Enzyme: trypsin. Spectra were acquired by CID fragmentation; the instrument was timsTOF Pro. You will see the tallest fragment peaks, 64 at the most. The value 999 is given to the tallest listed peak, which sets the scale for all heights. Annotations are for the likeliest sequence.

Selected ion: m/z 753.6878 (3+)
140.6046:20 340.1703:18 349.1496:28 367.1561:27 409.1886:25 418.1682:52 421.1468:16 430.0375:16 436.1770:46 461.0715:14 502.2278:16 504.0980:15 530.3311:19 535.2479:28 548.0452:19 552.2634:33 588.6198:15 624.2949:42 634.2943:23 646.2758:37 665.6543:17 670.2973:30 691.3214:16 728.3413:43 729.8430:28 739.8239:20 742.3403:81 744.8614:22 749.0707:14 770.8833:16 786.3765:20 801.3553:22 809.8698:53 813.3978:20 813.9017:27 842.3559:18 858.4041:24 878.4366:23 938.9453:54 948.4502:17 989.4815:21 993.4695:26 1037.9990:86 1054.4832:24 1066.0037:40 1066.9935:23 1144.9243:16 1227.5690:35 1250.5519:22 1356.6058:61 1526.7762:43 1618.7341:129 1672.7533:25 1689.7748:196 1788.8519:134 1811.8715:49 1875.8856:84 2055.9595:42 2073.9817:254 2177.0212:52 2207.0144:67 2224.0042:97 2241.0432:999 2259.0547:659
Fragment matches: 530.3311 -> y5; 878.4366 -> y8 +NSM(ox); 1356.6058 -> y12; 728.3413 -> y13^2 +V; 1618.7341 -> y14 +Y; 809.8698 -> y14^2; 1689.7748 -> y15 +A; 1788.8519 -> y16 +V; 1875.8856 -> y17 +S; 2073.9817 -> y19 +PT; 1066.0037 -> y20^2 +G; 1054.4832 -> b10; 2055.9595 -> b19; 670.2973 -> y12-NH3^2; 801.3553 -> y14-NH3^2; 1672.7533 -> y15-NH3; 1811.8715 -> y17-CH4SO; 367.1561 -> b4-NH3; 624.2949 -> b7-NH3; 786.3765 -> b8-H2O; 1250.5519 -> b12-NH3; 2259.0547 -> p
Putative peptide: QGPTSVAYVEVNNNSM(ox)LNVGK, carrying a sodium ion in place of a proton (+21.982 Da) at an undetermined site, probability 90%